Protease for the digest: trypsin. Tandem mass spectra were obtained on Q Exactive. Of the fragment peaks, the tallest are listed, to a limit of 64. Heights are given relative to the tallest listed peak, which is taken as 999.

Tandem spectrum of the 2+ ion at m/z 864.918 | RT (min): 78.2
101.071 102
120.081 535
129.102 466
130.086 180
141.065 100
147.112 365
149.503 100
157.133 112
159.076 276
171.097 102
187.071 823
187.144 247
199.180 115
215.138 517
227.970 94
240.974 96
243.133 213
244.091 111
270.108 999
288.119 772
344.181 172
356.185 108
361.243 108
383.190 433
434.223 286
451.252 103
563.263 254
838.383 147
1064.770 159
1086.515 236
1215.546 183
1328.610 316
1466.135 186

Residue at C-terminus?
K (lysine).

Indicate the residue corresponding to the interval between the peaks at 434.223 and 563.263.
The peaks are 129.040 apart, matching glutamate (E) with residue mass 129.043.

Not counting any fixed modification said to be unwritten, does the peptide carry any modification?
No modification to report.

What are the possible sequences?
{"GETLLETFFQETGEK": "99%"}

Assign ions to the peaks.
101.071	imm. Q
120.081	imm. F
129.102	y1-H2O
130.086	y1-NH3
147.112	y1
159.076	a2
187.071	b2
187.144	internal TL-CO
215.138	internal TL
243.133	internal LE
270.108	b3-H2O
288.119	b3
344.181	internal ETL
383.190	b4-H2O
434.223	y4
563.263	y5
838.383	y7
1086.515	y9
1215.546	y10

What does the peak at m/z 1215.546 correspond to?
m/z: 1215.546 | Ion: y10 | Description: the last 10 residues (ETFFQETGEK), charge 1+

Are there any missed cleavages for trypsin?
No site was missed.

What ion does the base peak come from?
It is b3-H2O at m/z 270.108: the first 3 residues (GET), charge 1+ after loss of water.